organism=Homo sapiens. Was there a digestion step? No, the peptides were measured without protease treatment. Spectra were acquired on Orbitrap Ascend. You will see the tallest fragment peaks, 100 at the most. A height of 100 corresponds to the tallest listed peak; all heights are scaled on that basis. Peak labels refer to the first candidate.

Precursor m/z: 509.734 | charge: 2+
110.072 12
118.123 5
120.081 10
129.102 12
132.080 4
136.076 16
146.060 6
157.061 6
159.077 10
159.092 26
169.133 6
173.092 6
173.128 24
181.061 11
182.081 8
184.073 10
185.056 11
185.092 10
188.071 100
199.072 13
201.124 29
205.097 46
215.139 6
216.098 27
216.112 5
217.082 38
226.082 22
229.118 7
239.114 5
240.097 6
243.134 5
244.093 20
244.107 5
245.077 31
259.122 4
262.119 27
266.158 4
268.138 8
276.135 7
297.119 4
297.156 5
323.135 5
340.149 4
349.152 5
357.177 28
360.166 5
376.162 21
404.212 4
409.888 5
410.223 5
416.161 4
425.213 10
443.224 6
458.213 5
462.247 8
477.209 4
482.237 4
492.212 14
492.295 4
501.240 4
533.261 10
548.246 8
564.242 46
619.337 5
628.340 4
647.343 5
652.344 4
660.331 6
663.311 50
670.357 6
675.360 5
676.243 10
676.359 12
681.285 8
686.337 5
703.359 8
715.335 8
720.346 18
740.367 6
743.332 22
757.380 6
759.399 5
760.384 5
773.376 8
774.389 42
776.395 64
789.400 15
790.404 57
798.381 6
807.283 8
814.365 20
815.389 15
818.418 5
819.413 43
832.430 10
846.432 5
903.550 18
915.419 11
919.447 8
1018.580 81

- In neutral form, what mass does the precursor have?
  The calculation (m/z − 1.00728) × 2 returns 1017.453 Da.

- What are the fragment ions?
  205.097 y1 | 276.135 y2 | 703.359 y6 | 774.389 y7 | 245.077 b2 | 743.332 b7 | 814.365 b8 | 217.082 a2 | 715.335 a7 | 159.092 immonium W

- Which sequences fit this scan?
  DEAARAEAW, 98%
Further peaks fit a co-eluting peptide: NELVSTHGY (2+), giving 182.081 y1 | 244.093 b2 | 357.177 b3 | 376.162 y3 | 477.209 y4 | 564.242 y5 | 663.311 y6 | 776.395 y7